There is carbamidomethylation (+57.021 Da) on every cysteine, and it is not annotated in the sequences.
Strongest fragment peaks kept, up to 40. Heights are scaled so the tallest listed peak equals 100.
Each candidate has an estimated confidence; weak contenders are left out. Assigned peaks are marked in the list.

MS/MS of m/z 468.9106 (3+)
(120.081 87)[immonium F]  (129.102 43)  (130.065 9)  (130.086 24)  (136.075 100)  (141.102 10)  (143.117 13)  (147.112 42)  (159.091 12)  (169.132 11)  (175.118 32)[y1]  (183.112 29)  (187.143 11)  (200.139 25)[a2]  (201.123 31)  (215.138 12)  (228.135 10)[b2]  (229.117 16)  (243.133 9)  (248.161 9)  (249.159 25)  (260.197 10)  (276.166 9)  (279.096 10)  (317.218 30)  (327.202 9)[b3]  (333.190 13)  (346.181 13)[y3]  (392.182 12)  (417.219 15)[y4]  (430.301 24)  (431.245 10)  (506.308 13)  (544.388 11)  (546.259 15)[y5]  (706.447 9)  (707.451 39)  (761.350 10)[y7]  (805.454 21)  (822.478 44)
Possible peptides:
1. NLVAFVSQEAGNR, 0.99
Molecular formula: C60H97N19O20 | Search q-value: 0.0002 | From protein: Proteasome assembly chaperone 3 (Psmg3, Q9CZH3) | Protein positions: 81-93 | Organism: Mus musculus | Neutral mass: 1403.710 Da | Residues whose order the peaks leave open: N1-L2, A4-V6, S7-Q8, G11-N12
Further peaks fit a co-eluting peptide: LDYILGLK, charge 2, m/z 467.78; its peaks: y1 (147.112), b2 (229.117), y2 (260.197), y3 (317.218), b3 (392.182), y4 (430.301), y6 (706.447)

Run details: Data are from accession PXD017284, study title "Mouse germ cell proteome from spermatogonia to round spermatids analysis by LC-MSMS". The sample comes from Mus musculus. Sample details: material: male germ cells; fraction: fraction 4. Protease for the digest: trypsin. Instrument: Q Exactive HF (fragmentation by HCD).